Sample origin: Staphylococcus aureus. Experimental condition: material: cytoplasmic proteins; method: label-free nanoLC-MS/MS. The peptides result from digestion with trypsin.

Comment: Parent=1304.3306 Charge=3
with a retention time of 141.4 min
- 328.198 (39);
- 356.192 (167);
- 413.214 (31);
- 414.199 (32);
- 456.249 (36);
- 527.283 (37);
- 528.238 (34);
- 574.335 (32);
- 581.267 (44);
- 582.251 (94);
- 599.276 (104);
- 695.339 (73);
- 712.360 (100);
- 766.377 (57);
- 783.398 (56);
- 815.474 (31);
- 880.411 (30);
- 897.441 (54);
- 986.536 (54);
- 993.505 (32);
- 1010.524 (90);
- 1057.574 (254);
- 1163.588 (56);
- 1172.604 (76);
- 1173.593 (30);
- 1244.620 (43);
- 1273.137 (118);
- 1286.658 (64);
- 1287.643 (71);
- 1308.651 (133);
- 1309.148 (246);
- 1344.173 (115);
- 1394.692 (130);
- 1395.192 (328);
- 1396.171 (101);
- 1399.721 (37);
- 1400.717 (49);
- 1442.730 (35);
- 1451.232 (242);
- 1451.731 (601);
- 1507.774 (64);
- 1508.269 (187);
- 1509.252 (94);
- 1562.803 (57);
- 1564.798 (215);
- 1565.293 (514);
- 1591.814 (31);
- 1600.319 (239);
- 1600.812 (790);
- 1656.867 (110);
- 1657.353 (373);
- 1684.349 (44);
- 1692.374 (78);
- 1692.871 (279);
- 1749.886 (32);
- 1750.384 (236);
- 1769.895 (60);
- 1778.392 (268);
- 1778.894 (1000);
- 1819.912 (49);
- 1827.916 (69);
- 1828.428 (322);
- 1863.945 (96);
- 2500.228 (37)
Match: NAAVGDALANILTAAGYNVTREYYINDAGNQITNLAR
Estimated confidence: 99%
Alternatives: none found
Theoretical neutral mass: 3909.9609 Da; Mass error: +2.3 ppm; Matched intensity: 83%; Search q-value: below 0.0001; Protein: Arginine--tRNA ligase (argS, Q932F6); Location: 143-179; Organism: Staphylococcus aureus; Order not fixed by the main ion series: N1-A3, Y17-Y23, G29-N30, Q31-I32, T33-R37
Fragment matches:
328.198,a4
356.192,b4
413.214,b5
414.199,int(INDA)
456.249,y4-NH3
528.238,b6
574.335,y5
581.267,b7-H2O
582.251,b7-NH3
599.276,b7
695.339,b8-NH3
712.360,b8
766.377,b9-NH3
783.398,b9
815.474,y7
880.411,b10-NH3
897.441,b10
986.536,y9
993.505,b11-NH3
1010.524,b11
1057.574,y10
1172.604,y11
1244.620,y21²⁺
1273.137,y22²⁺
1286.658,y12
1308.651,y23²⁺
1309.148,y23²⁺+i
1344.173,y24²⁺
1394.692,y25²⁺
1395.192,y25²⁺+i
1399.721,y13
1400.717,y13+i
1442.730,y26-NH3²⁺
1451.232,y26²⁺
1451.731,y26²⁺+i
1507.774,y27²⁺
1508.269,y27²⁺+i
1562.803,y14
1564.798,y28²⁺
1565.293,y28²⁺+i
1591.814,y29-NH3²⁺
1600.319,y29²⁺
1600.812,y29²⁺+i
1656.867,y30²⁺
1692.374,y31²⁺
1692.871,y31²⁺+i
1749.886,y32²⁺
1769.895,y33-NH3²⁺
1778.392,y33²⁺
1778.894,y33²⁺+i
1827.916,y34²⁺